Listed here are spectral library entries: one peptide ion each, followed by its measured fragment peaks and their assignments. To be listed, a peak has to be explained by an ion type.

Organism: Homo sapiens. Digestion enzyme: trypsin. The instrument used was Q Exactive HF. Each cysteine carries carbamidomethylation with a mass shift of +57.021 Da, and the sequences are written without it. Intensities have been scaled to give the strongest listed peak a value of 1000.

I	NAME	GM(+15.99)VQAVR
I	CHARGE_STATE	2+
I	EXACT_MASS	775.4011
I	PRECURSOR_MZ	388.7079
        mz  abundance        Ion
   101.071         47 Q immonium
   141.066        348   b2-CH4SO
   158.092         90     y1-NH3
   175.119        394         y1
   205.064        528         b2
   228.135         76 internal VQ
   240.134         82   b3-CH4SO
   257.160         71     y2-NH3
   274.188         63         y2
   299.171        119 internal VQA
   328.198        106     y3-NH3
   345.224        337         y3
   356.708        227 prec-CH4SO^2+
   455.272         67     y4-H2O
   456.257        129     y4-NH3
   473.283        559         y4
   555.327         52     y5-NH3
   572.352       1000         y5
//
Chance of being right: 99%

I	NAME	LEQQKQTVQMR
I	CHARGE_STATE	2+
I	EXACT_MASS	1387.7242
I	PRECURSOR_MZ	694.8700
        mz  abundance        Ion
   175.118        966         y1
   434.220        463         y3
   564.799        892  y9-H2O^2+
   565.297        895  y9-NH3^2+
   634.335        804         y5
   762.390       1000         y6
   890.486        822         y7
//
Chance of being right: 99%

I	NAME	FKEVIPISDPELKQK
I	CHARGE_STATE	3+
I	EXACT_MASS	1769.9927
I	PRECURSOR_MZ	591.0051
        mz  abundance        Ion
   120.081        249 F immonium
   129.102       1000     y1-H2O
   147.113        130         y1
   183.149        278 internal IP-CO
   201.123         98 internal IS
   211.145         84 internal IP
   227.102        138 internal PE
   229.119        201 internal EV
   276.172        104         b2
   340.185         96 internal PEL
   357.711         71      b6^2+
   371.725        351      y6^2+
   413.202        110 internal PISD
   468.281         72 internal PELK
   516.347         88         y4
   577.822        239     y10^2+
   617.364        238         b5
   714.418         76         b6
   742.444        653         y6
   944.491        306         y8
  1154.634         83        y10
//
Chance of being right: 99%

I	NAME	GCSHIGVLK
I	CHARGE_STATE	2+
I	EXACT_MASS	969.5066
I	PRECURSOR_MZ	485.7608
        mz  abundance        Ion
   110.072        344 H immonium
   129.102       1000     y1-H2O
   130.087        580     y1-NH3
   133.043        270 C(cam) immonium
   147.112        817         y1
   157.097        111 internal GV
   190.063         94         a2
   218.059         72         b2
   225.097        120 internal SH
   260.197        245         y2
   270.183         66 internal IGV
   377.235        102      y7^2+
   414.153        135         a4
   416.285        257         y4
   442.151        111         b4
   527.239        124         a5
   529.373        134         y5
   555.233        109         b5
   612.255        120         b6
   683.331        122         a7
   711.319        323         b7
   753.460        312         y7
//
Chance of being right: 99%

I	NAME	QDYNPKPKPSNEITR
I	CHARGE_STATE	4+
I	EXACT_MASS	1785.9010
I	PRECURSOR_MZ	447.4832
        mz  abundance        Ion
   102.056         95 E immonium
   136.076       1000 Y immonium
   175.118        397         y1
   276.167        342         y2
   389.250        184         y3
   422.907         81     y11^3+
   518.293         80         y4
   521.290         79      y9^2+
   633.866         82     y11^2+
   799.404         83     y7-NH3
   816.413        420         y7
  1041.561         78         y9
//
Chance of being right: 99%